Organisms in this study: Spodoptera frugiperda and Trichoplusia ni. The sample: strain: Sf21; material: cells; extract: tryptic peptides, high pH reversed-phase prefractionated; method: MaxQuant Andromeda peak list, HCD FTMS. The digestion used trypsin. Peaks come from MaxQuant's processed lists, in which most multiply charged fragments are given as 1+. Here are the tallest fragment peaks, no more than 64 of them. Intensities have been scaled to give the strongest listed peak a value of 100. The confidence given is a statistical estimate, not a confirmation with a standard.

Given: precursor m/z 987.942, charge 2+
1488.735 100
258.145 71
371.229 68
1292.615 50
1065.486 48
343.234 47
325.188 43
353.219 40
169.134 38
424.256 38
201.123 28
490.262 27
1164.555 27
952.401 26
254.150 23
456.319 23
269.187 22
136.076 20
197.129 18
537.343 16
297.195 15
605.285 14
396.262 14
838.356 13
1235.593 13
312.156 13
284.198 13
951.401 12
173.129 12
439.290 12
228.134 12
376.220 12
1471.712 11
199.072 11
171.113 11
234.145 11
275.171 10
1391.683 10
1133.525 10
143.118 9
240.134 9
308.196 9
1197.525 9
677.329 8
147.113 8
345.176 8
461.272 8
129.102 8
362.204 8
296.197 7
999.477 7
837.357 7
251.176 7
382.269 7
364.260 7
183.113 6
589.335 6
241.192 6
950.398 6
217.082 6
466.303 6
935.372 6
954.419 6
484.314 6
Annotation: [(129.102, "y1-H2O"), (136.076, "immonium Y"), (147.113, "y1"), (199.072, "b2-H2O"), (217.082, "b2"), (234.145, "y2"), (312.156, "b3-H2O"), (345.176, "y3-NH3"), (362.204, "y3"), (461.272, "y4"), (589.335, "y6"), (1133.525, "y10-CH4SO"), (1197.525, "y10")]
Possible identities:
- ESLYDAVNEW(diox)M(ox)GAVQSK [low, 40%]